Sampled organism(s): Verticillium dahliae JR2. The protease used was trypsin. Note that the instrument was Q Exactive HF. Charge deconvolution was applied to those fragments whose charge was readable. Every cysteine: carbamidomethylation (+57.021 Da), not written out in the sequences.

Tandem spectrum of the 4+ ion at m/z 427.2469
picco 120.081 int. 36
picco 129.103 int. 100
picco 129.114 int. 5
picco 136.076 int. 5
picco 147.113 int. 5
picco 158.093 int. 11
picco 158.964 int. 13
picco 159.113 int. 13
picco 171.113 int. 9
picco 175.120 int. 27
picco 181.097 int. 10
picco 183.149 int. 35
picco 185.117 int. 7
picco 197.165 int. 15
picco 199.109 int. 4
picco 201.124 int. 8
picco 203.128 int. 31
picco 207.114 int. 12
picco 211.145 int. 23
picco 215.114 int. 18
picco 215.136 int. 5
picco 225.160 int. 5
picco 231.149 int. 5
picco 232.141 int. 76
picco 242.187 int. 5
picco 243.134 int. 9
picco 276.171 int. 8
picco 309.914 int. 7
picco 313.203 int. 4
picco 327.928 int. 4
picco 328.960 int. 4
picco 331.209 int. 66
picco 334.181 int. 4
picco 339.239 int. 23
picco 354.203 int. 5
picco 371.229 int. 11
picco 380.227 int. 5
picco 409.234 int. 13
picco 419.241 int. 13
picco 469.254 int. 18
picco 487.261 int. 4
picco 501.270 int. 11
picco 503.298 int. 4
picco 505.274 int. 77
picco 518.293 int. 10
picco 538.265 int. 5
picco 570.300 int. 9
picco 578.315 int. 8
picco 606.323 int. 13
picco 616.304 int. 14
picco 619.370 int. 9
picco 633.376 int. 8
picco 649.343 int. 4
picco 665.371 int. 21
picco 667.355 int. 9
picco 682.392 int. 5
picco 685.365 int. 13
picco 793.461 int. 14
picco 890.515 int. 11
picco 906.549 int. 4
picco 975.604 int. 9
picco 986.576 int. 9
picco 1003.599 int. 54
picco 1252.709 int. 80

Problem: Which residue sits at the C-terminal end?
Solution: That is arginine (R).

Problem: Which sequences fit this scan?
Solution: KIEFFKPLPTSSVGR (prob. 0.99)

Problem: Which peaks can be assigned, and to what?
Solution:
ion	m/z
immonium F	120.081
immonium R	129.114
y1-NH3	158.093
int PT-CO	171.113
y1	175.120
int PT-H2O	181.097
int PL-CO	183.149
int PT	199.109
int PL	211.145
y2-NH3	215.114
b2-NH3	225.160
y2	232.141
b2	242.187
int IE	243.134
int FK	276.171
y3	331.209
int KPL	339.239
b3-NH3	354.203
b3	371.229
y5-H2O	487.261
b4-NH3	501.270
y5	505.274
b4	518.293
y6	606.323
b5	665.371
y7-H2O	685.365
b6	793.461
b7	890.515
a8	975.604
b8-NH3	986.576
b8	1003.599

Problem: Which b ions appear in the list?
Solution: b2, b3, b4, b5, b6, b7 and b8.

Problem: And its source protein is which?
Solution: MaoC-like domain-containing protein (BJF96_g7838, A0AA44WEB5), residues 94 to 108.

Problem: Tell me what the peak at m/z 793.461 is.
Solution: m/z 793.461 represents b6, namely the first 6 residues (KIEFFK), charge 1+.

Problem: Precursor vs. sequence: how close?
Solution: The error is +1.3 ppm, given a calculated m/z of 427.2463.